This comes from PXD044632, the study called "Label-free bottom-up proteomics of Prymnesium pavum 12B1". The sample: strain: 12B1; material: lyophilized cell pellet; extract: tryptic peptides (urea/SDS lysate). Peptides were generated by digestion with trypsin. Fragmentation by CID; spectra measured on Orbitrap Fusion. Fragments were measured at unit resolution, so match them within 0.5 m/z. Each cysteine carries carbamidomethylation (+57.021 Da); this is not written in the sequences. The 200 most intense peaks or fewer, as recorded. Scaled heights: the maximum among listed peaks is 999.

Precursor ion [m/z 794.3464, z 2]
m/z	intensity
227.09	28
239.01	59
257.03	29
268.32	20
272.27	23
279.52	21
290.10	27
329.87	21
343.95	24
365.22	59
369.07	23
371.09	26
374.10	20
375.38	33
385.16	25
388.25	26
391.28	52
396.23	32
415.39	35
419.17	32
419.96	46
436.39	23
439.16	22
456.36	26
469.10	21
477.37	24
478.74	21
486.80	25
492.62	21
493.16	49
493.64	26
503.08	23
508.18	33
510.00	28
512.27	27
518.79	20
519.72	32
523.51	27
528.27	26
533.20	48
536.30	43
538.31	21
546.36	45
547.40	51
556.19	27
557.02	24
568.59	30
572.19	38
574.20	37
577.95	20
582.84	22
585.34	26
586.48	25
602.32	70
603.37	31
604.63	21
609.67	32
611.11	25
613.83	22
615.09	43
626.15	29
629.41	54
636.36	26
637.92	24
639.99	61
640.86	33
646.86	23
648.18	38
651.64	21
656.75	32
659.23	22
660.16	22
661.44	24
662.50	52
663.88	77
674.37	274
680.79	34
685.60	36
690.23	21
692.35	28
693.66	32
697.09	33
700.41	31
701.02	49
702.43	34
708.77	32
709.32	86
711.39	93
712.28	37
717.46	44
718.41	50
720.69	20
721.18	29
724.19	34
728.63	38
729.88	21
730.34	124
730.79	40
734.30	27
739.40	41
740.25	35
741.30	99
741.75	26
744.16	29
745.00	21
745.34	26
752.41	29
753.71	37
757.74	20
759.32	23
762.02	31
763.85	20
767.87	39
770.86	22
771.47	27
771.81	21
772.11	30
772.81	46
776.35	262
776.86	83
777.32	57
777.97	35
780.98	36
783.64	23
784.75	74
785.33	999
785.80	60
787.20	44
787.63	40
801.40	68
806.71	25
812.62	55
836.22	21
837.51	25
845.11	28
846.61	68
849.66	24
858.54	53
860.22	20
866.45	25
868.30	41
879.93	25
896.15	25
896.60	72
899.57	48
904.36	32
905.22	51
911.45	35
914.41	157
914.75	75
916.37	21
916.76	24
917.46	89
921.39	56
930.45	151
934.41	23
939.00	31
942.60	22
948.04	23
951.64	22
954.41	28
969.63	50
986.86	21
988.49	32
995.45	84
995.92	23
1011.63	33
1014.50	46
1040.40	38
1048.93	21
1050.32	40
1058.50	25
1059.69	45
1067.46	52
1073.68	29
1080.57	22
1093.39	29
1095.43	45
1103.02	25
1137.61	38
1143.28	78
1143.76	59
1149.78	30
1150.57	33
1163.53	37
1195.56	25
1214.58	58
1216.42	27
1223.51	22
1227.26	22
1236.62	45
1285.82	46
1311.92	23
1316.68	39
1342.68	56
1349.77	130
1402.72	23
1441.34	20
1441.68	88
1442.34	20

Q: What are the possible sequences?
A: SGASAAEDSTAFQSMK
Confidence in the match: 99%
Also possible: none found

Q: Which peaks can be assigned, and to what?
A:
- 785.33: prec-H2O 2+
- 776.35: b9
- 930.45: b11-H2O
- 711.39: y6
- 1441.68: b15
- 365.22: y3
- 1214.58: y11
- 1014.50: y9
- 1095.43: b12
- 574.20: b7
- 712.28: y6 isotope
- 1223.51: b13

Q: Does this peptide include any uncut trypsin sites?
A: It has none.